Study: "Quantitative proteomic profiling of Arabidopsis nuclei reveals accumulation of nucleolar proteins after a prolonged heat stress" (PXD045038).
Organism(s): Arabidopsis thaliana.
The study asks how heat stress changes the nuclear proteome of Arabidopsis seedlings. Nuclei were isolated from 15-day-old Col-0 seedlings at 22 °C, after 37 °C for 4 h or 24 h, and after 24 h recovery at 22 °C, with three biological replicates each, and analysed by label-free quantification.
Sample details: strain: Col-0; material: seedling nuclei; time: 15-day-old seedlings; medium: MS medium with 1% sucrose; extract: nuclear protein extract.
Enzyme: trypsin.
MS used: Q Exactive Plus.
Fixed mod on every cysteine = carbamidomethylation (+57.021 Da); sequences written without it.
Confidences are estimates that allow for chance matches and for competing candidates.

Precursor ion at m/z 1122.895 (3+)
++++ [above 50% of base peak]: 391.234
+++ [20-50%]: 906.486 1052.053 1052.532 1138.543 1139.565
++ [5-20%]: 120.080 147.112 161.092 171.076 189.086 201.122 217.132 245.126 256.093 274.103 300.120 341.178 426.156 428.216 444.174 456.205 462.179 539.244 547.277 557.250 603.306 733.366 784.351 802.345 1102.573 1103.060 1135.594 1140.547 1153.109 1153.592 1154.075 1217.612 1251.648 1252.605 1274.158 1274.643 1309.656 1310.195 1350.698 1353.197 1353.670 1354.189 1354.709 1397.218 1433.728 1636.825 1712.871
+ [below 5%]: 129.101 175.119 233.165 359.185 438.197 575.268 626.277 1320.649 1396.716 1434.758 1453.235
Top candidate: TSEGSLSSALETTPGSLLSDLWLDRFPDPFK
Confidence: confident
Next best: none
Elemental formula: C151H232N36O51 | Cleavages seen: 15 of 30 | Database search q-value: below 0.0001 | Neutral mass: 3365.663 Da
Fragment matches: 391.234 y3 | 1052.053 y18^2 | 906.486 y7 | 557.250 b6-18 | 274.103 int(SEG) | 1274.158 y22^2 | 300.120 b3-18 | 1217.612 y21^2 | 1309.656 y23^2 | 120.080 immonium F | 1353.197 y24^2 | 189.086 b2 | 603.306 y5 | 444.174 b5-18 | 1102.573 y19^2 | 147.112 y1 | 245.126 int(FP) | 217.132 int(FP-28) | 171.076 b2-18 | 1153.109 y20^2 | 462.179 b5 | 256.093 int(SEG-18) | 733.366 y6-17 | 802.345 b9-18 | 201.122 int(SL) | 161.092 a2 | 1396.716 y25^2 | 1320.649 y10 | 129.101 y1-18 | 1453.235 y26^2 | 575.268 b6